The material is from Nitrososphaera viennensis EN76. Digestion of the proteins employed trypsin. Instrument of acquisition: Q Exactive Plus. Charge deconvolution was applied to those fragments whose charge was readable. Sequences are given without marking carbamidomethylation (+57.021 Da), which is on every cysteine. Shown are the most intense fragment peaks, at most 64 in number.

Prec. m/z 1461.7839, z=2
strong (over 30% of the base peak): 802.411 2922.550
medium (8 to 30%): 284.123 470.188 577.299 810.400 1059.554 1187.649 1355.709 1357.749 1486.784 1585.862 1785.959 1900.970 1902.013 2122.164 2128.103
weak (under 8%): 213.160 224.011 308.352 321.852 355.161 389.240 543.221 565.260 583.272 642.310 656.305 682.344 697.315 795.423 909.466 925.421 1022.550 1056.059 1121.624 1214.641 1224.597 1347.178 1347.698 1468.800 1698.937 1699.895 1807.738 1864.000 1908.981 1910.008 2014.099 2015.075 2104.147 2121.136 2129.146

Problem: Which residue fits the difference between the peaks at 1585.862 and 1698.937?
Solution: gap=113.075; residue=leucine or isoleucine (L/I); residue mass=113.084

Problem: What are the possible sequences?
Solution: VLPADADINIDSIVEGLKGSIPQGMELK
Posterior probability: 99%
Alternative assignments: none close

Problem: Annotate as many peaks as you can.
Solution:
213.160,b2
284.123,PAD internal
355.161,PADA internal
389.240,y3
470.188,PADAD internal
543.221,PQGME internal
577.299,y5
583.272,PADADI internal
656.305,PQGMEL internal
682.344,b7
795.423,b8
802.411,y7
909.466,b9
1022.550,b10
1056.059,y20-NH3^2+
1059.554,y10
1187.649,y11
1224.597,b12
1347.178,y26-NH3^2+
1355.709,y26^2+
1357.749,y13
1468.800,y14-H2O
1486.784,y14
1585.862,y15
1698.937,y16
1785.959,y17
1864.000,b18
1900.970,y18
2014.099,y19
2104.147,b21-NH3
2121.136,b21
2128.103,y20
2922.550,prec

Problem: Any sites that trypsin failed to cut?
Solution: 1 missed, following K18.

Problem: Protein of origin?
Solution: Elongation factor 1-beta (ef1b, A0A060HCS0), residues 10 to 37.

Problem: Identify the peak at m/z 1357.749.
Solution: Peak at m/z 1357.749, assigned y13: the last 13 residues (GLKGSIPQGMELK), charge 1+.

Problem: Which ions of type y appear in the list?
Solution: y3, y5, y7, y10, y11, y13, y14, y15, y16, y17, y18, y19, y20 and y26.